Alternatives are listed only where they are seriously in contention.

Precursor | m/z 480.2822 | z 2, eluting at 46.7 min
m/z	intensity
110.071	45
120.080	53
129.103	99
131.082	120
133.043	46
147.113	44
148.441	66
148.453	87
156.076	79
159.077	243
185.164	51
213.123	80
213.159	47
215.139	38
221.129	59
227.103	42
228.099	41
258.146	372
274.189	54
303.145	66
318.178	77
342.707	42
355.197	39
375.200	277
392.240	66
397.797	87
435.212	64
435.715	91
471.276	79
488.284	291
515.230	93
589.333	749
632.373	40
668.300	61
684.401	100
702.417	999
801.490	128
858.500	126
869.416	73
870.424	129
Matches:
- TGVLTLGGGGK (confident, 99%)
Modifications: none
Precursor mass error: +5.3 ppm
Intensity explained: 74%
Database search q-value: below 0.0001
Measured neutral mass: 958.550 Da
Residues whose order the peaks leave open: none
Ions assigned:
129.103 y1-H2O+
131.082 a2+
147.113 y1+
159.077 b2+
185.164 internal-VL-CO
213.159 internal-VL
215.139 internal-LT
258.146 b3+
318.178 y4+
342.707 y8-H2O++
375.200 y5+
392.240 y9-H2O++
471.276 precursor-H2O++
488.284 y6+
589.333 y7+
684.401 y8-H2O+
702.417 y8+
801.490 y9+
858.500 y10+

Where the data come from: Cleaved with trypsin. MS/MS on Orbitrap Fusion Lumos, fragmentation by HCD.